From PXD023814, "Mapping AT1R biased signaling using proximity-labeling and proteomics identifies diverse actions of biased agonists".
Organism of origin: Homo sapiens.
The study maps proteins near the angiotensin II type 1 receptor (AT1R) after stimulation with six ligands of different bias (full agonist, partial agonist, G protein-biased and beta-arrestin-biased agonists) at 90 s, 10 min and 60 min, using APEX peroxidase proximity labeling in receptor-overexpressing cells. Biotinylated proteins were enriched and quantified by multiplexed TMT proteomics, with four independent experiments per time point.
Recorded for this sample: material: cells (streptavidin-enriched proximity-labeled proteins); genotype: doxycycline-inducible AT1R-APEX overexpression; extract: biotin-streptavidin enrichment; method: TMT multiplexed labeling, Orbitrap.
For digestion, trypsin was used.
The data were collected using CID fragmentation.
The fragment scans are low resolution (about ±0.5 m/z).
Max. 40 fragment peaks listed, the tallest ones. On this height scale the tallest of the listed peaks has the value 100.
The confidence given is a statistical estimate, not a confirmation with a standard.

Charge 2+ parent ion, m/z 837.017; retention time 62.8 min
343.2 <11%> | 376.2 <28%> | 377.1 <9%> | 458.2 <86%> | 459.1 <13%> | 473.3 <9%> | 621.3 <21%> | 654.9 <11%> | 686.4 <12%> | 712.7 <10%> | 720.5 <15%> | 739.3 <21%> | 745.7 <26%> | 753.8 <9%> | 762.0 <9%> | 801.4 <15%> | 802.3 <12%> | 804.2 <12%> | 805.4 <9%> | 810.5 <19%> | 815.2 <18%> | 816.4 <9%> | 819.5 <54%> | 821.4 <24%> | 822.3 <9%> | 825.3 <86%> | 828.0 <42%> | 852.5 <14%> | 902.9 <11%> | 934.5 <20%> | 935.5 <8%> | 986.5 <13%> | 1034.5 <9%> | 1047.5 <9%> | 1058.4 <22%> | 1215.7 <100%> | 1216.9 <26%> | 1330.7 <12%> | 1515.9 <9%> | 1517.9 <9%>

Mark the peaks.
343.2 → b1
376.2 → y1
377.1 → y1 isotope
458.2 → b2
459.1 → b2 isotope
621.3 → y4
720.5 → y5
739.3 → b5
821.4 → y6
822.3 → y6 isotope
828.0 → precursor-H2O++
852.5 → b6
934.5 → y7
1034.5 → b8-H2O
1047.5 → y8
1215.7 → y10
1216.9 → y10 isotope
1330.7 → y11

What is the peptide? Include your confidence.
[+229.1629]-IDPALLTVTSGK[+229.1629] [0.99]

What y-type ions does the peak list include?
y1, y4, y5, y6, y7, y8, y10 and y11.

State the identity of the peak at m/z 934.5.
That peak, m/z 934.5, is y7: the last 7 residues (LTVTSGK), charge 1+.

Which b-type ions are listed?
b1, b2, b5 and b6.

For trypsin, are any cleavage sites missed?
Missed sites: 0.